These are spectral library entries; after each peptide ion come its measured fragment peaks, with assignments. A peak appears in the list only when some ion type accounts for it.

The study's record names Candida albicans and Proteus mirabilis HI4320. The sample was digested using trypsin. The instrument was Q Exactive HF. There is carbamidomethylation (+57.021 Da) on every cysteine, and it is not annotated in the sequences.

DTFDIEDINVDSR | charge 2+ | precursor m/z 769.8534
120.0808	100	F immonium
158.0916	8	y1-NH3
175.1186	22	y1
189.0867	29	a2
199.0710	14	b2-H2O
201.1229	23	internal-DI-CO
217.0810	30	b2
229.1168	8	internal-DI
262.1506	82	y2
263.1020	13	internal-FD
346.1395	14	b3-H2O
364.1490	10	b3
377.1795	7	y3
479.1766	18	b4
590.2914	16	y5
703.3708	30	y6
818.3954	24	y7
929.4419	9	y8-H2O
947.4418	34	y8
1060.5253	17	y9
Estimated confidence: very high

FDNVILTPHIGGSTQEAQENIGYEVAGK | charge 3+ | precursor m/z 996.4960
120.0810	74	F immonium
129.1026	21	y1-H2O
130.0861	17	y1-NH3
136.0756	25	Y immonium
147.1132	24	y1
186.1239	31	y2-H2O
200.1030	9	internal-AQ
204.1344	30	y2
214.1192	22	internal-NV
221.0923	10	internal-GY
230.0771	14	internal-DN
235.1206	39	internal-PH
263.1028	52	b2
275.1715	50	y3
327.2024	10	internal-NVI
329.1447	23	internal-DNV
336.1682	12	internal-TPH
348.2031	11	internal-PHI
350.1345	17	internal-GYE
374.2403	25	y4
377.1458	100	b3
442.2273	12	internal-DNVI
448.2192	48	a4
476.2150	43	b4
503.2833	20	y5
589.2979	14	b5
666.3497	10	y6
723.3692	59	y7
836.4482	12	y8
950.4986	20	y9
1079.5311	15	y10
1837.8669	8	y18
Estimated confidence: very high

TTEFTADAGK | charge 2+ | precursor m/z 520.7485
120.0811	19	F immonium
129.1025	72	y1-H2O
130.0865	100	y1-NH3
147.1129	67	y1
159.0769	7	internal-AD-CO
173.0927	6	internal-TA
175.1064	29	a2
185.0923	45	b2-H2O
186.1237	9	y2-H2O
187.0711	5	internal-AD
203.1028	27	b2
204.1345	26	y2
231.1128	8	internal-FT-H2O
249.1242	13	internal-FT
270.1085	6	internal-TAD-H2O
275.1710	40	y3
288.1189	14	internal-TAD
314.1340	10	b3-H2O
359.1576	4	internal-TADA
390.1988	20	y4
461.2368	16	y5
562.2844	26	y6
709.3517	22	y7
820.3820	5	y8-H2O
838.3925	13	y8
Estimated confidence: very high

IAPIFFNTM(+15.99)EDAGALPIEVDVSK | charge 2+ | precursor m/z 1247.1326
120.0809	18	F immonium
129.1020	22	y1-H2O
147.1129	14	y1
185.1279	17	b2
234.1446	30	y2
282.1814	35	b3
333.2133	19	y3
340.1871	40	internal-PIE
344.1452	13	internal-EVD
358.2150	52	internal-PIF
439.2554	16	internal-PIEV
448.2433	44	y4
505.2783	12	internal-PIFF
529.2972	21	y5-H2O
547.3102	30	y5
554.2833	45	internal-PIEVD
619.3282	12	internal-PIFFN
653.3480	18	internal-PIEVDV
676.3448	26	y6
886.4885	100	y8
999.5687	18	y9
1127.6152	16	y11
1198.6587	13	y12
Estimated confidence: very high